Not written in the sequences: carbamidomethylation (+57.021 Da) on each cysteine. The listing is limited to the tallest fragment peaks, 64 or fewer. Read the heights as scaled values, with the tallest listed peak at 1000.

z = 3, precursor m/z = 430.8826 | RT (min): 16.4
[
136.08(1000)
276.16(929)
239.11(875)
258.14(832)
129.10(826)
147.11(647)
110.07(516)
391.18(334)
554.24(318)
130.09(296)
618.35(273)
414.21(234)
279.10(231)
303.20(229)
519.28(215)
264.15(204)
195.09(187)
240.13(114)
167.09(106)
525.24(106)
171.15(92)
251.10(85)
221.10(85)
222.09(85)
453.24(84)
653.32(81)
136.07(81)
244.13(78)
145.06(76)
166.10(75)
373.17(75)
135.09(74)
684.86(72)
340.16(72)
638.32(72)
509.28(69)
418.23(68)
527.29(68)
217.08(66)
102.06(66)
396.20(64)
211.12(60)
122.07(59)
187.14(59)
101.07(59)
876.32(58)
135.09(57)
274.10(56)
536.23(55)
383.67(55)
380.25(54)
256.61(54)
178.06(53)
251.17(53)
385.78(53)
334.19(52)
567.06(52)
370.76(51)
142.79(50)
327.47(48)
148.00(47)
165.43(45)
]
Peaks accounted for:
147.11: y1 +K
276.16: y2 +E
391.18: y3 +D
554.24: y4 +Y
653.32: y5 +V
453.24: b4
638.32: b6 +GQ
129.10: y1-H2O
130.09: y1-NH3
258.14: y2-H2O
373.17: y3-H2O
536.23: y4-H2O
334.19: b3-H2O
187.14: a2
211.12: internal TH-CO
221.10: internal TH-H2O
239.11: internal TH
251.10: internal YD-CO
279.10: internal YD
340.16: internal THT
101.07: Q immonium
102.06: E immonium
110.07: H immonium
136.08: Y immonium
Suggested sequence: ITHTGQVYDEK (confidence 99%)
Modified residues: none
Chemical formula: C56H87N15O20
Monoisotopic mass: 1289.6252 Da
Share of listed intensity explained: 69%
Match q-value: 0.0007
Source protein: NADH dehydrogenase [ubiquinone] iron-sulfur protein 6, mitochondrial (Ndufs6, P52503)
Species: Mus musculus
Order taken from the database: I1-T4, G5-Q6
Probable second peptide in the scan: SGVVTDGVK [z=2] - b2 145.06, b3 244.13, y3 303.20, y4 418.23, y5 519.28, y6 618.35

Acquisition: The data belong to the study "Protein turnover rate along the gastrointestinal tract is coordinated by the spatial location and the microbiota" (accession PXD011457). Taxonomy: Mus musculus. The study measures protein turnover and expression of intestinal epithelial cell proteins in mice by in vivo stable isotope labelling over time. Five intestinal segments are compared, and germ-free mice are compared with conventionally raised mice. The sample: fraction: SAX fraction pH 11. Enzyme: trypsin. Precursors were fragmented using HCD.